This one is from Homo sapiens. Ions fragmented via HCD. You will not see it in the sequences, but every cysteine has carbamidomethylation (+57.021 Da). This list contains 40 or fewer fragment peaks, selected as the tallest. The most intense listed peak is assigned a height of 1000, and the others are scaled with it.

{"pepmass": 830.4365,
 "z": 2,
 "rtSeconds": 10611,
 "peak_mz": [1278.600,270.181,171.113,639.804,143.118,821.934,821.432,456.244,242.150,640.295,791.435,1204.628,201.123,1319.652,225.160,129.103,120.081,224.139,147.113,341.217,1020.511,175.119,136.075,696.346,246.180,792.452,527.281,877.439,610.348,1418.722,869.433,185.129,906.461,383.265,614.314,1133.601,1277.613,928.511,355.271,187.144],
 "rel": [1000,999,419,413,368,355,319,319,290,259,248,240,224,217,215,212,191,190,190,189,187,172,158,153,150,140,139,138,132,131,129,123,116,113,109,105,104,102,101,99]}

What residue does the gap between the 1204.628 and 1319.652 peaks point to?
The step is 115.024; aspartate (D) has residue mass 115.027 and matches it.

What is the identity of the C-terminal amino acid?
Arginine, R.

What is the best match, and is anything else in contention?
(ac)-AKVDALNDEINFLR (probable, 90%)

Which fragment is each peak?
175.119 is y1; 791.435 is y6; 906.461 is y7; 1020.511 is y8; 1133.601 is y9; 1204.628 is y10; 1319.652 is y11; 1418.722 is y12; 242.150 is b2; 341.217 is b3; 456.244 is b4; 527.281 is b5; 869.433 is b8; 224.139 is b2-H2O; 821.432 is prec-H2O++; 120.081 is immonium F; 821.934 is prec-H2O++ isotope